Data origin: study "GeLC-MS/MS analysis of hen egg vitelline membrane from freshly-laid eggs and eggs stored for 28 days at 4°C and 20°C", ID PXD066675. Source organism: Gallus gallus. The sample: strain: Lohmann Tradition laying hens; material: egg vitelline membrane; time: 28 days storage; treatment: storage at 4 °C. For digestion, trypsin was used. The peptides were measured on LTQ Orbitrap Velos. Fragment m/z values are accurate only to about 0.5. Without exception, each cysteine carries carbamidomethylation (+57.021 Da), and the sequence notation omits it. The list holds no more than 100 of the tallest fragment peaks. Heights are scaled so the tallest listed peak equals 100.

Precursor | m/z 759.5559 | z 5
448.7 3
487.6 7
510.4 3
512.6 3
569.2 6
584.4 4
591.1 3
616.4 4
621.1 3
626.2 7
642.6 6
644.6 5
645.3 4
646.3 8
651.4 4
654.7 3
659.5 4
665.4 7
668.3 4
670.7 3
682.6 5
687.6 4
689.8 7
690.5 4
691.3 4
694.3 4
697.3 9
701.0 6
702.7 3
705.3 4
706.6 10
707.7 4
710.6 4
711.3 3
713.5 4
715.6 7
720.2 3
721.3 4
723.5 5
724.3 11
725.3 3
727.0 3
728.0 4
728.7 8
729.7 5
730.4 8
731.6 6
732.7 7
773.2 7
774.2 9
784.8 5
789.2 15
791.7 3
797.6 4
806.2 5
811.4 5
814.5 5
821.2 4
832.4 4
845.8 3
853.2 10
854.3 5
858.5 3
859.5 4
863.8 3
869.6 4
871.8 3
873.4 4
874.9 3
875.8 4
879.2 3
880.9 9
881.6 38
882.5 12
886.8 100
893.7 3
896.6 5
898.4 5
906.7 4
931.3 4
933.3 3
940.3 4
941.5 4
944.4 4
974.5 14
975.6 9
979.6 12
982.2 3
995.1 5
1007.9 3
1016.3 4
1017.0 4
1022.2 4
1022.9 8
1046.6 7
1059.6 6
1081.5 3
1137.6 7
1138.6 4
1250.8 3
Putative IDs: {"QIECQAEDYPEISIEQVGQVVQCDVHYGLVCK": "firm"}
Modified residues: only the fixed ones
Chemical formula: C162H253N43O56S3
Monoisotopic mass: 3792.7433 Da
Backbone bonds with an ion: 7 of 31
Measured neutral mass: 3792.743 Da
Order not fixed by the main ion series: Q1-A6, P10-V17, V20-K32
What each peak is:
789.2 → y13 2+
853.2 → y14 2+
881.6 → y15 2+
886.8 → y23 3+
979.6 → y25 3+
730.4 → b6
974.5 → b8
1137.6 → b9
1138.6 → b9 13C